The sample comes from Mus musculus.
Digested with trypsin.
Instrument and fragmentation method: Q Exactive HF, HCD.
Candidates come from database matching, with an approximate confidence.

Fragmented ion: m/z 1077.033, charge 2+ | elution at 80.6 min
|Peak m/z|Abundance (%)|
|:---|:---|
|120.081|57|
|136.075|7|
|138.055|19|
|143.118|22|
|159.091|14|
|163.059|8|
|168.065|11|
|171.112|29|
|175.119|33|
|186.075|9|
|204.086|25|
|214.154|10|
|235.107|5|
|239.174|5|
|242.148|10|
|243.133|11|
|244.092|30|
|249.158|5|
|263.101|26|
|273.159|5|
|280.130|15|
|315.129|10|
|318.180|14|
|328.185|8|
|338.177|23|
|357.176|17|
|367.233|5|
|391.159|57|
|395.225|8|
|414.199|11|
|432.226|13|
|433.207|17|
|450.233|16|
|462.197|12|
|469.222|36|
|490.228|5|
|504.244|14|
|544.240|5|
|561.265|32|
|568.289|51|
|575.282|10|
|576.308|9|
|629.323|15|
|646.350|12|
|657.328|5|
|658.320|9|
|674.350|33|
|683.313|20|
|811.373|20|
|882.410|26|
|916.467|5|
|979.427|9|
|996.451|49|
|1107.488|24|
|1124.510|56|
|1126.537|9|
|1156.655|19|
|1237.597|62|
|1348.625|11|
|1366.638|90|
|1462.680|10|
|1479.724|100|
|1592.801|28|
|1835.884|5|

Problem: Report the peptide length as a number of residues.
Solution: 18 residues.

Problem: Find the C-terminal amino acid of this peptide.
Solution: Arginine, symbol R.

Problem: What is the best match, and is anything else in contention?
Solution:
#1 AVFDQIIELQNAQDVMYR - secure, 99%

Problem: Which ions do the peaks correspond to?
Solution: 120.081 imm(F); 136.075 imm(Y); 143.118 a2; 171.112 b2; 175.119 y1; 214.154 int QI-CO; 235.107 int FD-CO; 242.148 int QI; 243.133 int IE; 244.092 int DQ; 263.101 int FD; 315.129 int AQD; 318.180 b3; 338.177 y2; 357.176 int DQI; 391.159 int FDQ; 414.199 int AQDV; 433.207 b4; 469.222 y3; 490.228 int VFDQ; 504.244 int FDQI; 544.240 b5-NH3; 561.265 b5; 568.289 y4; 646.350 a6; 657.328 b6-NH3; 674.350 b6; 683.313 y5; 811.373 y6; 882.410 y7; 916.467 b8; 979.427 y8-NH3; 996.451 y8; 1107.488 y9-NH3; 1124.510 y9; 1237.597 y10; 1348.625 y11-H2O; 1366.638 y11; 1462.680 y12-NH3; 1479.724 y12; 1592.801 y13; 1835.884 y15

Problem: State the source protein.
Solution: Gamma-tubulin complex component 3 (Tubgcp3, P58854), residues 775 to 792; number of other genes with the same peptide: 1.